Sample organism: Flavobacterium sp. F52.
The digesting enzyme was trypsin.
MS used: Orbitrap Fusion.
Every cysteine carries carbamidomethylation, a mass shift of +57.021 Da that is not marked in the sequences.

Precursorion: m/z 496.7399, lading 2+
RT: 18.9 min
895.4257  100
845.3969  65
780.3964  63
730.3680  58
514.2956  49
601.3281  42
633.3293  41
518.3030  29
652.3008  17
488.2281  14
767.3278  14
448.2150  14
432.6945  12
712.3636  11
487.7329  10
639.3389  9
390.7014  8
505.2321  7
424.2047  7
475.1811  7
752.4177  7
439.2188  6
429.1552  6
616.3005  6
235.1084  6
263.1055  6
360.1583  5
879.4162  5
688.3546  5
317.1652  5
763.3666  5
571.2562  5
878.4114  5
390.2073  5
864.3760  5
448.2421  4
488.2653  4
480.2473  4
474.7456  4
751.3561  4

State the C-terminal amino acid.
Arginine (R).

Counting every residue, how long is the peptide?
8 amino acid residues.

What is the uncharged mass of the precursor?
With 1.00728 as the proton mass, (m/z − 1.00728) × 2 = 991.465 Da.

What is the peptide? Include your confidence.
{"FDESPIER": "very likely"}

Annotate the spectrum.
a2+ (235.1084), b2+ (263.1055), precursor-H2O++ (487.7329), precursor-NH3++ (488.2281), y4+ (514.2956), y5+ (601.3281), y6-H2O+ (712.3636), y6+ (730.3680), y7+ (845.3969)

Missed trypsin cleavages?
No site was missed.